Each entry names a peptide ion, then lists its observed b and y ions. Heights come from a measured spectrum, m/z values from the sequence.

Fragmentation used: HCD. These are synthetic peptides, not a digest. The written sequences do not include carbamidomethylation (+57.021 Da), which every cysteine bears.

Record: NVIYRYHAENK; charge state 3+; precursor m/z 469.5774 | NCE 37
147.113/0.490 y1
214.119/0.449 b2
261.156/1.000 y2
299.651/0.036 y5 2+
327.203/0.047 b3
381.182/0.029 y6 2+
390.198/0.164 y3
459.233/0.080 y7 2+
461.235/0.412 y4
473.748/0.015 b7 2+
509.267/0.022 b8 2+
540.765/0.743 y8 2+
573.788/0.022 b9 2+
597.307/0.577 y9 2+
598.294/0.187 y5
646.367/0.021 b5
646.841/0.031 y10 2+
761.358/0.083 y6
809.430/0.022 b6
1080.522/0.075 y8

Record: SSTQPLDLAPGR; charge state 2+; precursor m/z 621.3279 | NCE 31
175.071/0.088 b2
175.119/0.036 y1
232.140/0.009 y2
276.119/0.012 b3
329.193/0.220 y3
400.230/0.116 y4
404.178/0.054 b4
419.743/0.178 y8 2+
483.772/0.009 y9 2+
501.230/0.007 b5
513.314/0.148 y5
534.296/0.007 y10 2+
614.314/0.008 b6
628.341/0.130 y6
741.425/0.069 y7
838.478/1.000 y8
966.537/0.031 y9
1067.584/0.018 y10

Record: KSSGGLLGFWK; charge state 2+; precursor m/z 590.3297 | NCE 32
147.113/0.260 y1
216.134/0.109 b2
303.166/0.021 b3
333.192/0.365 y2
350.703/0.007 b8 2+
417.209/0.019 b5
480.261/0.103 y3
517.277/0.007 b10 2+
530.293/0.074 b6
537.282/0.291 y4
643.377/0.075 b7
650.366/0.154 y5
700.399/0.098 b8
763.450/0.042 y6
820.472/0.095 y7
847.467/0.333 b9
877.493/0.186 y8
964.525/0.536 y9
1033.547/0.228 b10
1051.557/1.000 y10

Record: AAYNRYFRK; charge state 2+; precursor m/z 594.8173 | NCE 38
143.081/1.000 b2
147.113/0.805 y1
303.214/0.292 y2
385.227/0.264 y5 2+
450.282/0.369 y3
521.765/0.758 b8 2+
576.289/0.629 b5
613.346/0.772 y4
739.352/0.852 b6
886.421/0.562 b7

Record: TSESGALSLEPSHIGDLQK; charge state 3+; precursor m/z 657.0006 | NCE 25
147.113/0.101 y1
189.087/0.451 b2
318.130/0.088 b3
388.255/0.079 y3
405.162/0.087 b4
497.769/0.269 y9 2+
533.220/0.046 b6
562.291/0.158 y10 2+
618.833/0.137 y11 2+
646.304/0.072 b7
662.349/0.635 y12 2+
718.891/0.467 y13 2+
754.409/0.202 y14 2+
782.920/0.547 y15 2+
791.373/0.071 b16 2+
826.436/1.000 y16 2+
847.915/0.087 b17 2+
890.957/0.744 y17 2+
934.473/0.208 y18 2+
994.532/0.326 y9
1123.574/0.087 y10

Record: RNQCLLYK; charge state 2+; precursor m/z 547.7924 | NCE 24
147.113/0.416 y1
280.124/0.041 b4 2+
310.176/0.542 y2
336.666/0.210 b5 2+
393.208/0.073 b6 2+
423.260/0.034 y3
559.241/0.043 b4
672.325/0.310 b5
785.409/1.000 b6
938.476/0.033 y7
948.472/0.524 b7

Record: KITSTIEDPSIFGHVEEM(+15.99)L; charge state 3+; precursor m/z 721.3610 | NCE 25
132.102/0.326 y1
242.186/0.054 b2
279.137/0.278 y2
343.234/0.040 b3
387.224/0.012 b7 2+
408.180/0.064 y3
430.266/0.022 b4
444.737/0.055 b8 2+
489.223/0.034 y8 2+
493.264/0.102 b9 2+
531.314/0.050 b5
536.780/0.089 b10 2+
545.766/0.024 y9 2+
593.322/0.047 b11 2+
636.291/0.014 y5
637.808/0.201 y11 2+
644.398/0.148 b6
666.856/0.051 b12 2+
695.321/0.028 y12 2+
763.896/0.102 b14 2+
773.440/0.126 b7
813.430/0.105 b15 2+
830.371/0.138 y7
877.952/0.337 b16 2+
888.467/0.501 b8
942.473/1.000 b17 2+
977.440/0.275 y8
985.520/0.036 b9
1015.991/0.775 b18 2+
1072.552/0.233 b10
1090.524/0.053 y9
1177.556/0.027 y10
1185.636/0.085 b11
1274.609/0.020 y11

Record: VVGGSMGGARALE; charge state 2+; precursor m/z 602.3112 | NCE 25
148.060/0.514 y1
199.144/0.041 b2
256.166/0.019 b3
261.145/0.302 y2
332.182/0.102 y3
436.724/0.228 b10 2+
472.243/0.917 b11 2+
488.283/0.240 y4
528.785/0.700 b12 2+
531.260/0.249 b6
559.320/0.129 y5
588.281/0.055 b7
616.341/0.275 y6
645.302/0.041 b8
673.363/1.000 y7
716.340/0.066 b9
872.441/0.198 b10
943.478/0.305 b11
1056.562/0.113 b12

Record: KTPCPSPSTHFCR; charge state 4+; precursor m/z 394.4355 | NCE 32
175.119/0.413 y1
230.150/0.291 b2
244.120/0.054 b4 2+
310.142/0.494 y4 2+
327.203/0.097 b3
331.152/0.034 y8 3+
335.150/0.277 y2
336.163/0.046 b6 2+
360.666/0.313 y5 2+
404.182/0.333 y6 2+
452.708/1.000 y7 2+
482.218/0.922 y3
487.233/0.523 b4
496.224/0.142 y8 2+
619.277/0.518 y4
720.325/0.431 y5
807.357/0.657 y6
904.409/0.217 y7
991.441/0.058 y8

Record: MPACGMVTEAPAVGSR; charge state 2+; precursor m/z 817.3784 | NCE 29
175.119/0.029 y1
229.101/0.121 b2
262.151/0.015 y2
300.138/0.341 b3
319.172/0.169 y3
418.241/0.044 y4
460.168/0.169 b4
489.278/0.025 y5
517.190/0.258 b5
586.331/0.483 y6
648.230/0.191 b6
657.368/0.388 y7
667.813/0.035 y13 2+
703.332/0.023 y14 2+
747.299/0.191 b7
751.858/0.668 y15 2+
786.410/0.287 y8
848.346/0.034 b8
887.458/1.000 y9
977.389/0.051 b9
986.527/0.641 y10
1048.426/0.079 b10
1117.567/0.203 y11
1174.589/0.577 y12
1216.516/0.008 b12
1315.584/0.021 b13
1334.619/0.336 y13
1405.656/0.275 y14
1502.709/0.033 y15